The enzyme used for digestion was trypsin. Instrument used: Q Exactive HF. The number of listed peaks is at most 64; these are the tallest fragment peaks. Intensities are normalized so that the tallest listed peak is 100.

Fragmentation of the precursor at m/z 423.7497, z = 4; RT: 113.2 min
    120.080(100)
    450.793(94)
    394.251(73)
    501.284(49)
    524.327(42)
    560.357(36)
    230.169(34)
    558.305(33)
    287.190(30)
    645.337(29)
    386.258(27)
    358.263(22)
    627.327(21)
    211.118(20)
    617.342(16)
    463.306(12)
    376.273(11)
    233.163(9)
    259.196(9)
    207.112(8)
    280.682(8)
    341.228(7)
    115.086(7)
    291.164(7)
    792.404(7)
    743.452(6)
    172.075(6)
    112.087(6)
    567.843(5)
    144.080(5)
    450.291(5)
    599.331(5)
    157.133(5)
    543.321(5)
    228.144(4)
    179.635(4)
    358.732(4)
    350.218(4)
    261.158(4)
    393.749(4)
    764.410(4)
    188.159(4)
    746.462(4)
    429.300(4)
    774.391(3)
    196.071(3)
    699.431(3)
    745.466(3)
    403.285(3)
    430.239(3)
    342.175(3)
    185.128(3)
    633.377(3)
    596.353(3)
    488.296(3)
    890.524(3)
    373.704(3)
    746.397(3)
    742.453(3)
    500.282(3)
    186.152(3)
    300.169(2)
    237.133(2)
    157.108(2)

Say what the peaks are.
- y1, 376.273
- y2, 463.306
- y3, 560.357
- y3^2, 280.682
- y4^2, 358.732
- y5^2, 394.251
- y6^2, 450.793
- y7^2, 524.327
- y8^2, 567.843
- y9^2, 596.353
- b1, 287.190
- b2, 386.258
- b3, 501.284
- b4, 558.305
- b5, 645.337
- b6, 792.404
- y4-NH3, 699.431
- y4-NH3^2, 350.218
- b5-H2O, 627.327
- b6-H2O, 774.391
- a1, 259.196
- a2, 358.263
- a5, 617.342
- a6, 764.410
- LA-CO internal, 157.133
- LA internal, 185.128
- AR internal, 228.144
- FL-CO internal, 233.163
- FL internal, 261.158
- LAR internal, 341.228
- FLAR internal, 488.296
- R-NH3 immonium, 112.087
- F immonium, 120.080
- cleaved tag, 230.169

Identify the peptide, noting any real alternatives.
* [+229.1629]-GVDGSFLARPSK[+229.1629]: 0.99

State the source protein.
Tyrosine-protein phosphatase non-receptor type 11 (Ptpn11, P35235, Mus musculus), residues 24 to 35; the same sequence is also encoded elsewhere (other genes: 1).